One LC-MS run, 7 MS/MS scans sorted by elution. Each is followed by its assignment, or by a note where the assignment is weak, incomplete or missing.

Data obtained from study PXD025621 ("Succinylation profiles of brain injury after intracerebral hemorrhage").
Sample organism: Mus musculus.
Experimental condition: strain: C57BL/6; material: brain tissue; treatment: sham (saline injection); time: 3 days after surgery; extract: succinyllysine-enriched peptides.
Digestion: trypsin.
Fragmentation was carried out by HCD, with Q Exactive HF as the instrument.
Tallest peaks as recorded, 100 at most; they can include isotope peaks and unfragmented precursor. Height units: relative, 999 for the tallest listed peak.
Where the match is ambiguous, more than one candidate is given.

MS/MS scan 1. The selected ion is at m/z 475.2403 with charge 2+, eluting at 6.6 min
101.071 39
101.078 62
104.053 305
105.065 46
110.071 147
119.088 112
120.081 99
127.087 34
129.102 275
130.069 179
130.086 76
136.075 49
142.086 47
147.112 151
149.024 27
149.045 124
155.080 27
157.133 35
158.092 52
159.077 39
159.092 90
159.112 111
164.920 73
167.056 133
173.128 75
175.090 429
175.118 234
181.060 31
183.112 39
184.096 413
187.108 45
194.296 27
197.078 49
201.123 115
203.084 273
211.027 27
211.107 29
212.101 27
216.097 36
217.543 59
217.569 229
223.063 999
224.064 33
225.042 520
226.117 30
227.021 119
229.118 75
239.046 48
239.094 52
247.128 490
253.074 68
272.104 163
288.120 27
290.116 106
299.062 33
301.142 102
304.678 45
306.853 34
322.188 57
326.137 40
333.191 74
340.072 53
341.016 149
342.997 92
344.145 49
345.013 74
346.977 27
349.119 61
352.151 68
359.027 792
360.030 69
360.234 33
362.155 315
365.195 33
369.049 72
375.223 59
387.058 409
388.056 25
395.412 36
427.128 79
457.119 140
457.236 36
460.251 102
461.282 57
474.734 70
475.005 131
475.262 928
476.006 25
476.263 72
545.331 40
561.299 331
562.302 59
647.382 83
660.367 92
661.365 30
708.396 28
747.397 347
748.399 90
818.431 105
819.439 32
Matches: {"MASVTGK(+100.02)R": "leaning, 80%"}
Labelled peaks:
m/z 104.05: Imm-M
m/z 158.09: y1-NH3
m/z 175.09: a2
m/z 175.12: y1
m/z 203.08: b2
m/z 272.10: b3-H2O
m/z 290.12: b3
m/z 365.20: y6-H2O++
m/z 460.25: y3
m/z 561.30: y4
m/z 562.30: y4 isotope
m/z 660.37: y5
m/z 661.37: y5 isotope
m/z 747.40: y6
m/z 748.40: y6 isotope
m/z 818.43: y7
m/z 819.44: y7 isotope

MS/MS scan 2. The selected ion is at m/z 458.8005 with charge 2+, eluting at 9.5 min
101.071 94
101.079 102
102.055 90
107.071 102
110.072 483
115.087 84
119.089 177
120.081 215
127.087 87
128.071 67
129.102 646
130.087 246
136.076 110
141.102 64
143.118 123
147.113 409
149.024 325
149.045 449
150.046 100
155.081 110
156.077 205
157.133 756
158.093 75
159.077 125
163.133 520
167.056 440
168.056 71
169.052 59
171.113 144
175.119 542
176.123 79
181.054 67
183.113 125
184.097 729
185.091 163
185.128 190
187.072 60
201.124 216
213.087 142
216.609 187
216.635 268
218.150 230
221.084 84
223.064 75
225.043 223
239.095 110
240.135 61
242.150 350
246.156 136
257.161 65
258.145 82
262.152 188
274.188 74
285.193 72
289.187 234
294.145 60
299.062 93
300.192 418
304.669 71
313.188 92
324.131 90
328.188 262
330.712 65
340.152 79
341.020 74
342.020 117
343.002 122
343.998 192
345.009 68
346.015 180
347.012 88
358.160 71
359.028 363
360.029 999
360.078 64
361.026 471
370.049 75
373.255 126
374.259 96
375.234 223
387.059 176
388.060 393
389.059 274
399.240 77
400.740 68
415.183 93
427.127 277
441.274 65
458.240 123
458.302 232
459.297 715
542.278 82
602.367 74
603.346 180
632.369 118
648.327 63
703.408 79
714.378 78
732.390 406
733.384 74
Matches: not identified

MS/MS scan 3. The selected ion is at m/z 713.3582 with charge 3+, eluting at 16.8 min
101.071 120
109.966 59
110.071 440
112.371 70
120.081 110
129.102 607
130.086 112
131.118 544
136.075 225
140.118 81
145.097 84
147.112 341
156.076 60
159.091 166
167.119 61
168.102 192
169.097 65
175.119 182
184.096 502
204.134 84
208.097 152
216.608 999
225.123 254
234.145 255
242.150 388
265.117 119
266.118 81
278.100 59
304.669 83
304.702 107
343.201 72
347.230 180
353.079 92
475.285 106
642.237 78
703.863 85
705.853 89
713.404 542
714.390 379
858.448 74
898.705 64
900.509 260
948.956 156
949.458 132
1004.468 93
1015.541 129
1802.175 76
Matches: {"LQTASDESYKDPTNIQLSK": "fairly confident, 90%"}
Modifications: none
Monoisotopic mass: 2137.0539 Da
Share of listed intensity explained: 37%
Backbone bonds with an ion: 8 of 18
Protein's organism: Mus musculus
Labelled peaks:
m/z 101.07: Imm-Q
m/z 129.10: y1-H2O
m/z 130.09: y1-NH3
m/z 136.08: Imm-Y
m/z 147.11: y1
m/z 225.12: b2-NH3
m/z 234.15: y2
m/z 242.15: b2
m/z 343.20: b3
m/z 347.23: y3
m/z 475.29: y4
m/z 900.51: y8
m/z 948.96: y17++
m/z 949.46: y17++ isotope
m/z 1004.47: y18-NH3++
m/z 1015.54: y9

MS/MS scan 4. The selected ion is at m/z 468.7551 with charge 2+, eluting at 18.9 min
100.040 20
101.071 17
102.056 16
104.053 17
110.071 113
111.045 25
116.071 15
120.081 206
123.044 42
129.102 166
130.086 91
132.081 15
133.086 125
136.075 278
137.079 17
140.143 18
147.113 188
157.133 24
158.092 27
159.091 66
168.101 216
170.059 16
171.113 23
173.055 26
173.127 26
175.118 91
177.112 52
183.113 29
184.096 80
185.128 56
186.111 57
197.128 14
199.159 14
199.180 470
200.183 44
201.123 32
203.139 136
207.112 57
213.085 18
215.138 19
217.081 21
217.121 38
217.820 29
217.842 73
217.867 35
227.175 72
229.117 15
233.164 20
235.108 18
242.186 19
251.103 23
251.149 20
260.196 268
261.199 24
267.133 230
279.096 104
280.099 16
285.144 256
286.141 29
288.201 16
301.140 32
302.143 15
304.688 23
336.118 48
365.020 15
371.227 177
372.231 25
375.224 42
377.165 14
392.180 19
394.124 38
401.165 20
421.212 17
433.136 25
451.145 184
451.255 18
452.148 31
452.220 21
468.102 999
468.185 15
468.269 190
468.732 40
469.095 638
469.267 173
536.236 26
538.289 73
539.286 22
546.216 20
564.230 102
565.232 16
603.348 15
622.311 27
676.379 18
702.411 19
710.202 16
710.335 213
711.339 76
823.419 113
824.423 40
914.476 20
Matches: {"ILGDYDIK": "fairly confident, 90%"}
Modifications: none
Monoisotopic mass: 935.4964 Da
Share of listed intensity explained: 32%
Backbone bonds with an ion: 6 of 7
Protein's organism: Mus musculus
Labelled peaks:
m/z 129.10: y1-H2O
m/z 130.09: y1-NH3
m/z 136.08: Imm-Y
m/z 137.08: Imm-Y isotope
m/z 147.11: y1
m/z 199.18: a2
m/z 200.18: a2 isotope
m/z 227.18: b2
m/z 242.19: y2-H2O
m/z 260.20: y2
m/z 261.20: y2 isotope
m/z 286.14: internal-LGD
m/z 336.12: internal-GDY
m/z 375.22: y3
m/z 392.18: internal-YDI
m/z 394.12: internal-DYD
m/z 451.15: internal-GDYD
m/z 452.15: internal-GDYD isotope
m/z 538.29: y4
m/z 710.34: y6
m/z 711.34: y6 isotope
m/z 823.42: y7
m/z 824.42: y7 isotope

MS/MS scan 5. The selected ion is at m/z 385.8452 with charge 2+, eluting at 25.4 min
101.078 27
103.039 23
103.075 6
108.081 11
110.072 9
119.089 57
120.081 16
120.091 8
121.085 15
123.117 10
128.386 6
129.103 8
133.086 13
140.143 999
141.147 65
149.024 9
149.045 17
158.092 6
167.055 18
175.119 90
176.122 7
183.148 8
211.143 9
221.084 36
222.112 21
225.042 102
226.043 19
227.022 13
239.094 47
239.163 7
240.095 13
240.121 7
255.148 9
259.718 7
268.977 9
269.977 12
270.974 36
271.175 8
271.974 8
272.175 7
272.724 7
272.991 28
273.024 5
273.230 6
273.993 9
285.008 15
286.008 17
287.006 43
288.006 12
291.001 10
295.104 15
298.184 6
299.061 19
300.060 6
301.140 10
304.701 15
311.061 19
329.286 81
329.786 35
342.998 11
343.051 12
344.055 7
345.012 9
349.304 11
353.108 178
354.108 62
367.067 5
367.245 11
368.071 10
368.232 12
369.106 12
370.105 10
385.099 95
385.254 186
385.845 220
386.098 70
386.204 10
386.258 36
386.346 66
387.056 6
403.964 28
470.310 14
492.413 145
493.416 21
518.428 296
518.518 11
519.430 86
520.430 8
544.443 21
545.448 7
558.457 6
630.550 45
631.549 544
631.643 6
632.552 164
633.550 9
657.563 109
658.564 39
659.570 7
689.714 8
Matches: not identified

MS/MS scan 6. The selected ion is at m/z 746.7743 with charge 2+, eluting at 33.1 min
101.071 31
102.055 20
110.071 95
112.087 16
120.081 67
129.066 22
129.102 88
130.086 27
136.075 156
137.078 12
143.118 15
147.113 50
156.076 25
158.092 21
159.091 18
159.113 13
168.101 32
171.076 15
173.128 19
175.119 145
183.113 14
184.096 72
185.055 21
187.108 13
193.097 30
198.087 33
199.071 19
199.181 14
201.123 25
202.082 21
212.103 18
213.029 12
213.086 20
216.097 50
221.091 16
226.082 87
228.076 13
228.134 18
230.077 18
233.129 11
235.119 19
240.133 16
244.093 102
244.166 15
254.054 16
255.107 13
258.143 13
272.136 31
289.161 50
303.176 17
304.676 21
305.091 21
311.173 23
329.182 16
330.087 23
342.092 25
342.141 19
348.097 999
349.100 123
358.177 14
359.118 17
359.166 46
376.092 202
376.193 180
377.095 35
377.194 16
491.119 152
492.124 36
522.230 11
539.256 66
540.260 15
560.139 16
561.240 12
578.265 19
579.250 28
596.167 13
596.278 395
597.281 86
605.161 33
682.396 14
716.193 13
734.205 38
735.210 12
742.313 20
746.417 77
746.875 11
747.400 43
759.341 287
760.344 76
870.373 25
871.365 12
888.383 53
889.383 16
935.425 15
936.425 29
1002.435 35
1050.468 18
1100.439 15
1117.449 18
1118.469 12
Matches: no reliable match

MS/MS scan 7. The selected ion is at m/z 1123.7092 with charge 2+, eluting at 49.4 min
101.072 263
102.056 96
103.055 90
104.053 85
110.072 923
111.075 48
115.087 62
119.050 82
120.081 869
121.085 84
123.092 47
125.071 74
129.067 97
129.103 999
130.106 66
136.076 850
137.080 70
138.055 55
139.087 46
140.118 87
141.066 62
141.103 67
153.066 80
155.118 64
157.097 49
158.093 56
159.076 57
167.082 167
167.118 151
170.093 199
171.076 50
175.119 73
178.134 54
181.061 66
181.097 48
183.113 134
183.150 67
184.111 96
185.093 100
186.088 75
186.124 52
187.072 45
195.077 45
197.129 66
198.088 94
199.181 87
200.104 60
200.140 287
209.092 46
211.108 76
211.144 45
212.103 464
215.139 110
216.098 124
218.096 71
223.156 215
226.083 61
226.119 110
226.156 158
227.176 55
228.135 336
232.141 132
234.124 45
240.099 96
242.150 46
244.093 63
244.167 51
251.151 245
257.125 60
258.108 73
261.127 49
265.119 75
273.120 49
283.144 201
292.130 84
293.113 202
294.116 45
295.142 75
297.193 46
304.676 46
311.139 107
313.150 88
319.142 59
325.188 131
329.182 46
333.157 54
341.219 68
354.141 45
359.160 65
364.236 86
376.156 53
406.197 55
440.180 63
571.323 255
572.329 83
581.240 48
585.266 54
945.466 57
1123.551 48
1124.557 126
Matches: unidentified